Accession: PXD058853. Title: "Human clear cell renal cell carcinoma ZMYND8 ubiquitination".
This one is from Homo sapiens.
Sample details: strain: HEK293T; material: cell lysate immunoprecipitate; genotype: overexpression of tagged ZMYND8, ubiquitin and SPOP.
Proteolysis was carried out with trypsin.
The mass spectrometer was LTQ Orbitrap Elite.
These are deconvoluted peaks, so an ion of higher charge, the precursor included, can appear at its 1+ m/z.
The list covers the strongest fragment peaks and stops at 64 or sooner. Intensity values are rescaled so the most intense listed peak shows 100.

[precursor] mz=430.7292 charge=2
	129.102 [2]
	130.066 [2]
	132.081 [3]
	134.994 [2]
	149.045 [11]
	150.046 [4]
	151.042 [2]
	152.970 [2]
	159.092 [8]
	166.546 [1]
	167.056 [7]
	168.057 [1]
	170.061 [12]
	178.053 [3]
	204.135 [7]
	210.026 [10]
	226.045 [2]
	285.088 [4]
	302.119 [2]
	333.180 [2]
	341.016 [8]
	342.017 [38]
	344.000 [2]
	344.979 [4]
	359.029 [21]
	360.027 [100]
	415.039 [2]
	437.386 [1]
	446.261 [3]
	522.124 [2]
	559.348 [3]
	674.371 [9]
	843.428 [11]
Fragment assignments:
204.14  y2
333.18  y3
446.26  y4
559.35  y5
674.37  y6
302.12  b2
129.10  y1-H2O
159.09  immonium W
Best candidate: WDLLEGK - highly likely
Chemical formula: C40H61N9O12
Share of listed intensity explained: 12%
Source protein: Caprin-1 (CAPRIN1, Q14444)
Organism: Homo sapiens
Observed mass: 859.444 Da
Residues whose order the peaks leave open: G6-K7